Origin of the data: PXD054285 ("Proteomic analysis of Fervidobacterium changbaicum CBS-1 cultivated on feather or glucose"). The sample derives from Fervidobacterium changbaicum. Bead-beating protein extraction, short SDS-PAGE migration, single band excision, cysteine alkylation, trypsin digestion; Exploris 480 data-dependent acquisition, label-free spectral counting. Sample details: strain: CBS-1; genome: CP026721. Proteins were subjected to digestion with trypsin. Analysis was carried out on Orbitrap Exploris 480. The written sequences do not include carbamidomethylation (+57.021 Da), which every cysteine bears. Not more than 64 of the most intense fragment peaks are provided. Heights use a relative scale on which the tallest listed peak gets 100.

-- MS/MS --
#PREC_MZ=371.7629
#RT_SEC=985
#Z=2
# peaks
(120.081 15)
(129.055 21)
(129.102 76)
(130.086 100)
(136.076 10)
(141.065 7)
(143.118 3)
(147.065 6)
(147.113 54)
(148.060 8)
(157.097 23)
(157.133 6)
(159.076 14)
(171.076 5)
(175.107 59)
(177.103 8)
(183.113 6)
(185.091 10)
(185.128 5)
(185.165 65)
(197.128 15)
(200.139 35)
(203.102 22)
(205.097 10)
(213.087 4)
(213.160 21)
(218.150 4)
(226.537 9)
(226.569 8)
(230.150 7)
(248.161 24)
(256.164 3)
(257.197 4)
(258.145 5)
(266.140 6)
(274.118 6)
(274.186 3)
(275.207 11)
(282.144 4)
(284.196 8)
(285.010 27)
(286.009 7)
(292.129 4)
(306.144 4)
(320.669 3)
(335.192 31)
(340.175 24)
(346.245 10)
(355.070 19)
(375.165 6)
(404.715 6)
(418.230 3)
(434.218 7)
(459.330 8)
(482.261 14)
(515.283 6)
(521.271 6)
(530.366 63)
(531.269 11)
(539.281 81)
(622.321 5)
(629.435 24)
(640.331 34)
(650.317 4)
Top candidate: IVALAKK
Certainty: 99%
Mods: none | Elemental formula: C35H67N9O8 | Theoretical neutral mass: 741.5113 Da | Bonds covered: 6 of 6 | Protein match: Uncharacterized protein (CBS1_04960, A0ABX5QRW9) | Protein positions: 145-151 | Organism: Fervidobacterium changbaicum | Observed mass: 741.511 Da
Peaks accounted for: 129.102 -> y1-H2O, 130.086 -> y1-NH3, 147.113 -> y1, 185.165 -> a2, 213.160 -> b2, 256.164 -> internal ALA, 257.197 -> y2-H2O, 275.207 -> y2, 284.196 -> b3, 346.245 -> y3, 459.330 -> y4, 530.366 -> y5, 629.435 -> y6